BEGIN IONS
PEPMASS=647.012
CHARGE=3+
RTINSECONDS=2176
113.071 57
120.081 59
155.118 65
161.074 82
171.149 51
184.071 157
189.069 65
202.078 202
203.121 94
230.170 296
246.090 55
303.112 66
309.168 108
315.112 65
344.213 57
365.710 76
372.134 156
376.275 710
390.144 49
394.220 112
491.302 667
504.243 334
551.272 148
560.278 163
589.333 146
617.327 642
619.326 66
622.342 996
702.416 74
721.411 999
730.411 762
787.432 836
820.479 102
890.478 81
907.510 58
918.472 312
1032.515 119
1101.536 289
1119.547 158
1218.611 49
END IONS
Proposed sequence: [TMT6plex]-NC[Carbamidomethyl]LIGMNSVVMDK[TMT6plex] 0.99
Molecular formula: C76[13C]8H145N19[15N]2O24S3
Monoisotopic mass: 1938.0143 Da
Matched intensity: 84%
Backbone bonds with an ion: 12 of 12
Peaks accounted for: 376.275 [y1]; 491.302 [y2]; 622.342 [y3]; 721.411 [y4]; 820.479 [y5]; 907.510 [y6]; 344.213 [b1]; 504.243 [b2]; 617.327 [b3]; 730.411 [b4]; 787.432 [b5]; 918.472 [b6]; 1032.515 [b7]; 1119.547 [b8]; 1218.611 [b9]; 890.478 [y6-NH3]; 1101.536 [b8-H2O]; 589.333 [a3]; 702.416 [a4]; 161.074 [int GM-CO]; 189.069 [int GM]; 246.090 [int MN]; 303.112 [int GMN]; 390.144 [int GMNS]; 230.170 [tag ion]

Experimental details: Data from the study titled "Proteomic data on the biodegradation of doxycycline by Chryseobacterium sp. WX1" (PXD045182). Sample organism: Chryseobacterium sp. P567. Experimental condition: strain: WX1; material: cells; time: 24 h; medium: doxycycline degradation medium. Enzyme: trypsin. Mass spectrometer Orbitrap Exploris 480, fragmentation HCD.